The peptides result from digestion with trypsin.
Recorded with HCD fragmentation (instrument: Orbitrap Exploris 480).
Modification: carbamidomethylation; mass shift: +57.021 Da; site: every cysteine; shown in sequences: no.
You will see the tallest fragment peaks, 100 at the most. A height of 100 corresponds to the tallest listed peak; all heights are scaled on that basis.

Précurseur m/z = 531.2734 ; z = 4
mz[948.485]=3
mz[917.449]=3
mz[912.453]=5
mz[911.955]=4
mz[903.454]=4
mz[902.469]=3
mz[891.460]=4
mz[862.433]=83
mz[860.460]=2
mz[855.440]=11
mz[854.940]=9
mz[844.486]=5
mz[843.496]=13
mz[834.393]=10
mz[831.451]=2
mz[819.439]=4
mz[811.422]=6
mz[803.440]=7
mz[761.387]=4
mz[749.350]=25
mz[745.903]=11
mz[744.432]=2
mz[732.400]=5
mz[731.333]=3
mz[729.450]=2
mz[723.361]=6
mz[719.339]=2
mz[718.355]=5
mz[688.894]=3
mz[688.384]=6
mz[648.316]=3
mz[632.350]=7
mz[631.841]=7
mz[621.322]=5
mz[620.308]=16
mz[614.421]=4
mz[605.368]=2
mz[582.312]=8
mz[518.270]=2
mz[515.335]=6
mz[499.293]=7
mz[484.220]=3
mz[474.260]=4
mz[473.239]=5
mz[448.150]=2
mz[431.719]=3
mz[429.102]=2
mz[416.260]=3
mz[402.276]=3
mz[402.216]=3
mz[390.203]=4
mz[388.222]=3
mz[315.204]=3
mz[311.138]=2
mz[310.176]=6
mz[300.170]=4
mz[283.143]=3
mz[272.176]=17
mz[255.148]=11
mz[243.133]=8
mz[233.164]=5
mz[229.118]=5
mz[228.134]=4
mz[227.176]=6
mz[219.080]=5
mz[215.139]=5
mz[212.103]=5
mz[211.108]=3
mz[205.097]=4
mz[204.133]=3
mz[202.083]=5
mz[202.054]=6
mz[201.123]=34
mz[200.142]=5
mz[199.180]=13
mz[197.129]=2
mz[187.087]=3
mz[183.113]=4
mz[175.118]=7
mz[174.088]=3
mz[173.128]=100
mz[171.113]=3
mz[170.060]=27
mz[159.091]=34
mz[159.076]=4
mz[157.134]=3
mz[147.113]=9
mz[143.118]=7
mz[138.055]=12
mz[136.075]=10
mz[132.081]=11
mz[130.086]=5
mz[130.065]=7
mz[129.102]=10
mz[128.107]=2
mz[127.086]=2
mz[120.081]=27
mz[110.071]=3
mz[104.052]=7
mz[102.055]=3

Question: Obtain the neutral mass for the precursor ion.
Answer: 2121.064 Da, calculated as (m/z − 1.00728) × 4.

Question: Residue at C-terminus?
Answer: It is arginine (R).

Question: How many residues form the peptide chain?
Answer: 17 residues long.

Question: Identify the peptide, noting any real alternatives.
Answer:
- WLNSMDIVKREEFEAVR (prob. 0.99)

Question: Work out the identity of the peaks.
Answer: 102.055 immonium E; 104.052 immonium M; 120.081 immonium F; 159.091 immonium W; 175.118 y(1); 272.176 a(2); 300.170 b(2); 474.260 y(4); 484.220 b(4)-17; 518.270 y(8)^2; 582.312 y(9)^2; 631.841 y(10)^2; 688.384 y(11)^2; 745.903 y(12)^2; 811.422 y(13)^2; 854.940 y(14)^2; 855.440 y(14)^2 isotope; 903.454 y(15)-17^2; 911.955 y(15)^2; 912.453 y(15)^2 isotope
Looks chimeric with: SIIEFYYK/2 at m/z 531.78, with 147.113 y(1); 201.123 b(2); 310.176 y(2); 473.239 y(3); 620.308 y(4); 749.350 y(5); 862.433 y(6)